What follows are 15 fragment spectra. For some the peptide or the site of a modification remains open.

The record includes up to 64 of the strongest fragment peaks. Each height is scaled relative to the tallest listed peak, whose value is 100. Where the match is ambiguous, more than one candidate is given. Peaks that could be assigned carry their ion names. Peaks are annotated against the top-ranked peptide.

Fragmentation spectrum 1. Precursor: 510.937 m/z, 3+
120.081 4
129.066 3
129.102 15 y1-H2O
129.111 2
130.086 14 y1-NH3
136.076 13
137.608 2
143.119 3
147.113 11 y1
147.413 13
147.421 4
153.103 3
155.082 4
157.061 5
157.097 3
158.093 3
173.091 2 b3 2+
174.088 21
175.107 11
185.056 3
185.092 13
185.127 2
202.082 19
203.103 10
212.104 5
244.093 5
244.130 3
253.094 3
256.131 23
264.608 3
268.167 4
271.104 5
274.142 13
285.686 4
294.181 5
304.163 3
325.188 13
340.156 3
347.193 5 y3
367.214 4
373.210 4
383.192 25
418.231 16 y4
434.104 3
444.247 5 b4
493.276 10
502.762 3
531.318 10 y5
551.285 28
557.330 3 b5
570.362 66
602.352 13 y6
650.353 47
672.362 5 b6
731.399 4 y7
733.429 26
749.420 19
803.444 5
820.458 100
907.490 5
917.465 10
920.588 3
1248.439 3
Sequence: SKEVLDQEAIAAEK
Est. probability: 0.90
Source protein: Small ribosomal subunit protein mS25 (LOC113495217, A0A7E5VNA6)
Species: Trichoplusia ni
Residues whose order the peaks leave open: S1-E3, A12-E13

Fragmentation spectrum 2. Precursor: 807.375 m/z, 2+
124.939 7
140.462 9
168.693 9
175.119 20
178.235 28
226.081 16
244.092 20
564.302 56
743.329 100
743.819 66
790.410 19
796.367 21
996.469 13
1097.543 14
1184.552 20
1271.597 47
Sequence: none found

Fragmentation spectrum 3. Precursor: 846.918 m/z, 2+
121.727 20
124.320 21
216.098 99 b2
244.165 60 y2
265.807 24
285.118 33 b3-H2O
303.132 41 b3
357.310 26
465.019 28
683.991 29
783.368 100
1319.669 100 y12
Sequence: TNSASDDTSVEITKPK
Est. probability: 0.90
Source protein: Uncharacterized protein LOC113498792 (LOC113498792, A0A7E5W275)
Species: Trichoplusia ni
Residues whose order the peaks leave open: T1-N2, S5-K14, P15-K16

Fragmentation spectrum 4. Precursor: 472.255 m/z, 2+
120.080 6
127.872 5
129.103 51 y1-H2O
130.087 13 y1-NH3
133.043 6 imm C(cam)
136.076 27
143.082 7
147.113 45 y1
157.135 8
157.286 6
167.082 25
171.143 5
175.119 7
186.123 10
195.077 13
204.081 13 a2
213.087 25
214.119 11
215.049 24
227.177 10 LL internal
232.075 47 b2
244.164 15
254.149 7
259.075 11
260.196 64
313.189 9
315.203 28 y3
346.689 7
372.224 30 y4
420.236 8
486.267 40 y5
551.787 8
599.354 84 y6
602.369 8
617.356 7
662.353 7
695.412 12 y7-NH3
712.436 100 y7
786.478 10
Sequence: AC[+57.0215]LLNGPAK
Est. probability: 0.98
Residues whose order the peaks leave open: A1-C2, P7-A8

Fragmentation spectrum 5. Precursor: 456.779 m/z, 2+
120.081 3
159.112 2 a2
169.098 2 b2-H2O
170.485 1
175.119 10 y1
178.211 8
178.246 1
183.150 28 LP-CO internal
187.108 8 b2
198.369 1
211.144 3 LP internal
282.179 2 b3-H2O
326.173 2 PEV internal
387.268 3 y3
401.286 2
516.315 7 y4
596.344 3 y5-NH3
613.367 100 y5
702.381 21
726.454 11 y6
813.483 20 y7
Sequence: VSLPEVLR
Est. probability: 0.99
Source protein: MAM and LDL-receptor class A domain-containing protein 2-like (LOC113497939, A0A7E5VZ05)
Species: Trichoplusia ni
Residues whose order the peaks leave open: V6-L7

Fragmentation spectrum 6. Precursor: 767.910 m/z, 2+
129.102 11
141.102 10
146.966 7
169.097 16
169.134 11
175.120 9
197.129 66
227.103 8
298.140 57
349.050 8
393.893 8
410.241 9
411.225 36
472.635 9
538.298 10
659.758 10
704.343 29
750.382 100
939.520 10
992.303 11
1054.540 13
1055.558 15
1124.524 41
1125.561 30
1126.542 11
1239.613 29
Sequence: unidentified

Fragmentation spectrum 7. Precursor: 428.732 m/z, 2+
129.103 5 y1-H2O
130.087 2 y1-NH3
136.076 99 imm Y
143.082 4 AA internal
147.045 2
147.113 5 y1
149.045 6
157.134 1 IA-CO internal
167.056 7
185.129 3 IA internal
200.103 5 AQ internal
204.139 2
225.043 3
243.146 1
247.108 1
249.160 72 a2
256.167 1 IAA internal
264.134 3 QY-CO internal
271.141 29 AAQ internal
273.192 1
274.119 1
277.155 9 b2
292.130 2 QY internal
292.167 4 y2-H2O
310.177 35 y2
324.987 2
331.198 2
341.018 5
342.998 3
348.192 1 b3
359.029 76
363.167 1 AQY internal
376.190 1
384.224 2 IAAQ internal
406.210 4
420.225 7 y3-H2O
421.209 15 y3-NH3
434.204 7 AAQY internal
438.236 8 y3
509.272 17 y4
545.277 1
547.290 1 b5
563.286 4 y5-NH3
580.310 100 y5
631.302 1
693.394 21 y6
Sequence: YIAAQYK
Est. probability: 0.95
Residues whose order the peaks leave open: none

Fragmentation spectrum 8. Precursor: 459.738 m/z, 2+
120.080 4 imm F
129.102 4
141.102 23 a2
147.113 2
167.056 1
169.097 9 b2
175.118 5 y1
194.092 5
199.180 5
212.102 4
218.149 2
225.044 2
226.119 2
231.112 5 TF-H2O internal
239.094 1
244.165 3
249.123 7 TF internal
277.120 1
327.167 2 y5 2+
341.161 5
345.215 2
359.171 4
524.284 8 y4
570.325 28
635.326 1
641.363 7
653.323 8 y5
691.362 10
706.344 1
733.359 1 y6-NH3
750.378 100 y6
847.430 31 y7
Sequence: APPETFTR
Est. probability: 0.90
Source protein: SID1 transmembrane family member 1-like isoform X1 (LOC113502501, A0A7E5WGR4)
Species: Trichoplusia ni
Residues whose order the peaks leave open: T5-T7

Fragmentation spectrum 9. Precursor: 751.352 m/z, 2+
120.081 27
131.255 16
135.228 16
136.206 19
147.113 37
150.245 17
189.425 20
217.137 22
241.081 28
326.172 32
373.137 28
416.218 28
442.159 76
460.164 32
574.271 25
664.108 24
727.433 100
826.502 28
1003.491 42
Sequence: no peptide assigned

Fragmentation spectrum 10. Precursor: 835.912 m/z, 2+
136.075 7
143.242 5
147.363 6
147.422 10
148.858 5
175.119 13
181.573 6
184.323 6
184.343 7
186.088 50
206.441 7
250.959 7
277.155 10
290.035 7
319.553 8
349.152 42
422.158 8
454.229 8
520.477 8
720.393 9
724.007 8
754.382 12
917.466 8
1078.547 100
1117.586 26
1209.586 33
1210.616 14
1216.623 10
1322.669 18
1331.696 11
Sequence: no confident match

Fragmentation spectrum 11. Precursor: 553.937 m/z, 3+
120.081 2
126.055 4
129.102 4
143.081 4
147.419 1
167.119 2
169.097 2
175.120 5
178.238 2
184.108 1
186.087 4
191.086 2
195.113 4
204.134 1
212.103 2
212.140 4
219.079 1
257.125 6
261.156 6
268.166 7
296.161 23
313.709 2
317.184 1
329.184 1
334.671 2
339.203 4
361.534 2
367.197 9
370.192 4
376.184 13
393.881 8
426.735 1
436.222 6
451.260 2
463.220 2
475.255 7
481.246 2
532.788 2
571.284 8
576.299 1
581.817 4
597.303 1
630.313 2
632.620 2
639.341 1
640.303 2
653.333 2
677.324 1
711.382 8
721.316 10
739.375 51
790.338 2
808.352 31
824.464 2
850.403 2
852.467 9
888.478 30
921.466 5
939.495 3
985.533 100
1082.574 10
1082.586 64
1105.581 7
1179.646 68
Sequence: none found

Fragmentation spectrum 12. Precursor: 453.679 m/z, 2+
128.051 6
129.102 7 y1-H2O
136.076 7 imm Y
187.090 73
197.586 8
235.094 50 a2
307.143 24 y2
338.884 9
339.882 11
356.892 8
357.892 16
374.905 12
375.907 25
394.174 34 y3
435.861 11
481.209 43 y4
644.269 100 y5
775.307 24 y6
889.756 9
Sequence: MMYSSC[+57.0215]K
Est. probability: 0.98
Residues whose order the peaks leave open: C6-K7

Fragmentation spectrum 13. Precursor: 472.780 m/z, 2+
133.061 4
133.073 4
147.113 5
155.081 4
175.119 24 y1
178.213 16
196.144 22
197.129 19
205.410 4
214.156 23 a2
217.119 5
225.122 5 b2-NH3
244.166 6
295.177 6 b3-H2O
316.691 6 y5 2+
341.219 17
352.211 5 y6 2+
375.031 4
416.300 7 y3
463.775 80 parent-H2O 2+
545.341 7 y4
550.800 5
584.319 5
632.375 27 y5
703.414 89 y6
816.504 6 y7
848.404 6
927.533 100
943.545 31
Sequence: QLASEIKR
Est. probability: 0.95
Residues whose order the peaks leave open: I6-K7

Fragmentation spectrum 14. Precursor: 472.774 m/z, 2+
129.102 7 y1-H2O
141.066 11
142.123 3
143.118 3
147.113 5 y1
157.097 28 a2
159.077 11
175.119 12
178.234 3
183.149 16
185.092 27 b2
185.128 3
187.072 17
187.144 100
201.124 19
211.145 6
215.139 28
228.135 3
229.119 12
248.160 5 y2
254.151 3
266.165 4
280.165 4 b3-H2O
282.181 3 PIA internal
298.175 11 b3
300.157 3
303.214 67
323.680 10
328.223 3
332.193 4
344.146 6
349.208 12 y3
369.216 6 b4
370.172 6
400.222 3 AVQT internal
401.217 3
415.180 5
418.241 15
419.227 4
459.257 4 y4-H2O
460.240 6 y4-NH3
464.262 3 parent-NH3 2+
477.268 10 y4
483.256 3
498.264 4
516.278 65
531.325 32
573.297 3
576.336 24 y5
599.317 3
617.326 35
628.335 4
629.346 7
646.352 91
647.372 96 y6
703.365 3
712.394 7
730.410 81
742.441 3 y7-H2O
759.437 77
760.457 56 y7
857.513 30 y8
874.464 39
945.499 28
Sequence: SPIAVQTTK
Est. probability: 0.99
Source protein: Delta(3,5)-Delta(2,4)-dienoyl-CoA isomerase, mitochondrial (LOC113505567, A0A7E5WV33)
Species: Trichoplusia ni
Residues whose order the peaks leave open: none

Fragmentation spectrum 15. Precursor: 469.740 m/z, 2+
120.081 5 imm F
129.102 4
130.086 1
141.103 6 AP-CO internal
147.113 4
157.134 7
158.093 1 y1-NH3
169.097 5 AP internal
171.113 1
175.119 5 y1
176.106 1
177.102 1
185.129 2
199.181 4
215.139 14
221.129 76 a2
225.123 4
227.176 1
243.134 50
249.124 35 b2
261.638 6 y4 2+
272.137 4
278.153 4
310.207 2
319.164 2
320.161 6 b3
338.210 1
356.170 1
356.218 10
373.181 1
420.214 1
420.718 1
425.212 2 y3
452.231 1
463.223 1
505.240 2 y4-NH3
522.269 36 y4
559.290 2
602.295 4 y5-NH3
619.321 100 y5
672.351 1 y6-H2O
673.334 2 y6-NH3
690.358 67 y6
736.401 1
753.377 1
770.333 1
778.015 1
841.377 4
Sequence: TFAPPSYR
Est. probability: 0.85
Source protein: Uncharacterized protein (LOC113508748, A0A7E5X534)
Species: Trichoplusia ni
Residues whose order the peaks leave open: T1-F2, S6-Y7

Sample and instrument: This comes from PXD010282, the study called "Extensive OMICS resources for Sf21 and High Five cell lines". Species listed for the study: Spodoptera frugiperda and Trichoplusia ni. The peptides result from digestion with trypsin. Fragment m/z values are singly charged equivalents where a charge could be assigned, and as recorded otherwise.